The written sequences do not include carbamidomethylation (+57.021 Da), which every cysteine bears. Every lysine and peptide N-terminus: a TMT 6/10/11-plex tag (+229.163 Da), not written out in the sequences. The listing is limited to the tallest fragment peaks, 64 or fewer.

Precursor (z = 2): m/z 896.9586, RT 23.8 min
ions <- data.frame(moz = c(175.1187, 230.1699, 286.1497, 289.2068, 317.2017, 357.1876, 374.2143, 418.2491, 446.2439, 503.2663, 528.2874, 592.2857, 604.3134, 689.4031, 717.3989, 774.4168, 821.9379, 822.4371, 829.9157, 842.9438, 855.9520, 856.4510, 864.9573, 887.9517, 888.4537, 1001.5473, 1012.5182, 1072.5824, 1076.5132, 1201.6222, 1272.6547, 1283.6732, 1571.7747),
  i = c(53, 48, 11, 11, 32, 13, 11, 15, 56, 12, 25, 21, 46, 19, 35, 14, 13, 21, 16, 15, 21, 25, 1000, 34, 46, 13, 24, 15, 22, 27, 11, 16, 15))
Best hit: SEGTIGGGLAEAM[Oxidation]AQR
Confidence in the match: firm, 99%
Modified residues: oxidation on M13; Formula: C70[13C]4H126N21[15N]O27S; Mass error: +2.1 ppm; Protein: XdhC family protein (DQK91_11385, A0A6P1ZHF5); Organism: Oceanidesulfovibrio marinus; Measured neutral mass: 1791.903 Da; Order not shown by the fragments: A14-Q15
Fragment annotation:
p-CH4SO^2	864.9573
b2	446.2439
y1	175.1187
cleaved tag	230.1699
b4	604.3134
b8	888.4537
b5	717.3989
p-H2O^2	887.9517
b1	317.2017
b11	1201.6222
y5-CH4SO	528.2874
y11-CH4SO	1012.5182
y11	1076.5132
y5	592.2857
a5	689.4031
y14-CH4SO	1283.6732
b10	1072.5824
a2	418.2491
b6	774.4168
b9	1001.5473
y3-NH3	357.1876
b3	503.2663
y2-NH3	286.1497
a1	289.2068
y3	374.2143
b12	1272.6547

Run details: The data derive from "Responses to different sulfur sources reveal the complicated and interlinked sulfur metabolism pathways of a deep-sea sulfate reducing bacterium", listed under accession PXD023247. The sample was taken from Oceanidesulfovibrio marinus. Conditions of this sample: run type: fraction series; strain: CS1; material: cells. The proteins had been digested by trypsin. Instrument: Q Exactive Plus (fragmentation by HCD).